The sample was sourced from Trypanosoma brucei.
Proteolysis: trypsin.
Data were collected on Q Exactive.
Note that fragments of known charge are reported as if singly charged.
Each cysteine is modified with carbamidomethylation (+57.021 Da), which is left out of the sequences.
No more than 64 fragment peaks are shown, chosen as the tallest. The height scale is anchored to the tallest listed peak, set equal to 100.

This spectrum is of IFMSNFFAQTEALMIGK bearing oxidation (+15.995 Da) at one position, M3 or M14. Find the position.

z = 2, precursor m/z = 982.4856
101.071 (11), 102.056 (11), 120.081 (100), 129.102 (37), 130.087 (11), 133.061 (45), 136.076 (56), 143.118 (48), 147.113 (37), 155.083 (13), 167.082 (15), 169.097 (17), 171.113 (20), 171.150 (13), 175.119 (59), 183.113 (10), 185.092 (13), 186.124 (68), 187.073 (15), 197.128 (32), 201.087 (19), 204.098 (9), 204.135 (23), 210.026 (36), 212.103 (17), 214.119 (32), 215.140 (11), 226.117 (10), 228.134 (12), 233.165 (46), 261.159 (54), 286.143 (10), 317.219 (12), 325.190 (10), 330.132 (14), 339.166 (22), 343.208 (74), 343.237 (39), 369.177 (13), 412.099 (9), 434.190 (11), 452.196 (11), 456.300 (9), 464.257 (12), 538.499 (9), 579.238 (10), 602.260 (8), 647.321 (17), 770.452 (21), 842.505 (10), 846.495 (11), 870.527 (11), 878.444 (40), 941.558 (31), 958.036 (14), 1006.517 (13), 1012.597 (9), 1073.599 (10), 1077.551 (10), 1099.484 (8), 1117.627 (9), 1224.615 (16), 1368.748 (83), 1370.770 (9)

Assigned site M14: IFMSNFFAQTEALM[+15.9949]IGK. Judged by y4 at 464.257, y9 at 1006.517 and y11 at 1224.615, the fit is to M14 and not to M3.

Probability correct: 99%
Peak labels:
imm. F 120.08
y2-18 186.12
b2 261.16
a2 233.17
y1-18 129.10
y1 147.11
y2 204.14
y11 1224.62
y9 1006.52
y4 464.26
y3 317.22
imm. E 102.06
imm. Q 101.07
y1-17 130.09
y10 1077.55